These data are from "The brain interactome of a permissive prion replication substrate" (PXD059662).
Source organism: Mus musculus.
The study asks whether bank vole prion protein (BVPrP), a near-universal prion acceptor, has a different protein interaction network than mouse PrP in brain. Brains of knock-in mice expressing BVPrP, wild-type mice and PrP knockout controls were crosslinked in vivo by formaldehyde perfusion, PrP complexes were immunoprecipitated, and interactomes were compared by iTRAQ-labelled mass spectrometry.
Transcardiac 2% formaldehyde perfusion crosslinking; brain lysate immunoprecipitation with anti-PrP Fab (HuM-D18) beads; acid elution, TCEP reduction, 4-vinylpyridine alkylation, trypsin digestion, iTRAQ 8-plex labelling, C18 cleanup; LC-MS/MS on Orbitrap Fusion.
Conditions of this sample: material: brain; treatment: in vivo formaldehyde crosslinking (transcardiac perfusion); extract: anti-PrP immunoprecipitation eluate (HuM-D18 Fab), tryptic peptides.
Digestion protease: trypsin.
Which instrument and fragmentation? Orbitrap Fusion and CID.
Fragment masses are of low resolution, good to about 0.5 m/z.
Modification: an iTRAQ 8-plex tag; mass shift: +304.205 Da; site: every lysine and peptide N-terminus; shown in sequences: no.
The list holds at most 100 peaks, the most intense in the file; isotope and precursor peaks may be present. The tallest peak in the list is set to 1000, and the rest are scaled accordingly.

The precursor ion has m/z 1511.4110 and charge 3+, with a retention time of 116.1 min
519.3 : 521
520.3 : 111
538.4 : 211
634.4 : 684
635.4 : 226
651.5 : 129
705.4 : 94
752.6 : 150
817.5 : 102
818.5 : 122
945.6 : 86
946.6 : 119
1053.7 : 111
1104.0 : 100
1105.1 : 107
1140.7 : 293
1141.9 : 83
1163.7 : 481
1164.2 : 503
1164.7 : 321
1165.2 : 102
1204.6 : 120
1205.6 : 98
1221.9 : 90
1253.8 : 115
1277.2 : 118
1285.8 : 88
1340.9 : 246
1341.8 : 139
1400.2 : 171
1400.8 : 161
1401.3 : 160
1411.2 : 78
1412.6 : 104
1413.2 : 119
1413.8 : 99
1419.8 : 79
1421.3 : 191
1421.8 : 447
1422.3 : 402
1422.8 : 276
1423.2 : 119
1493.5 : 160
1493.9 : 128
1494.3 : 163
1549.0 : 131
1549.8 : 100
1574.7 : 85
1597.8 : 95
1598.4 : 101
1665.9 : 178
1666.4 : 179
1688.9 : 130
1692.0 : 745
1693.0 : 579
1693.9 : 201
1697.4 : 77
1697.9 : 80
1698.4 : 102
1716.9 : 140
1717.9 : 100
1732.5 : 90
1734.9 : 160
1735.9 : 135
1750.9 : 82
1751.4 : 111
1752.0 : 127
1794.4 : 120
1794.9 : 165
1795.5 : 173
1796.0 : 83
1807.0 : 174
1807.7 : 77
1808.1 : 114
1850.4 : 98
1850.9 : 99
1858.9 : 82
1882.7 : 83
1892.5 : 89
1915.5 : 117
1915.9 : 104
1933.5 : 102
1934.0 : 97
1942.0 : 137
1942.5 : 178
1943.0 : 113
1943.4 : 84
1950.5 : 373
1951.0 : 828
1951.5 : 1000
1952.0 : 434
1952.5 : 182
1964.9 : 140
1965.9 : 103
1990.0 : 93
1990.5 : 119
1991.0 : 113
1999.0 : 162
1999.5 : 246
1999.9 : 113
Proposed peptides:
* VDNALQSGNSQESVTEQDSKDSTYSLSSTLTLSK, probability 90%
Molecular formula: C169[13C]21H315N50[15N]3O73; Theoretical neutral mass: 4531.3181 Da; Share of listed intensity explained: 31%; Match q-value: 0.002; Observed mass: 4531.211 Da; Order taken from the database: V1-D2, A4-L5, G8-E12, S13-V14, T15-D18, S19-K20, S22-Y24, S28-L30, S33-K34
Peak assignments: {"1692.0": "y13", "1693.0": "y13 iso1", "519.3": "b2", "1163.7": "y16^2", "1950.5": "y31^2", "1140.7": "y8", "1340.9": "y10", "538.4": "y2", "1421.3": "b21^2", "1807.0": "y14", "1400.2": "y20^2", "1493.5": "y22^2", "752.6": "y4", "1716.9": "b14-NH3", "1341.8": "y10 iso1", "651.5": "y3", "1794.4": "y28^2", "1253.8": "y9", "520.3": "b2 iso1", "1053.7": "y7", "817.5": "b5", "1104.0": "b18^2", "1717.9": "b14-NH3 iso1", "945.6": "b6", "1141.9": "y8 iso1", "1750.9": "y27^2"}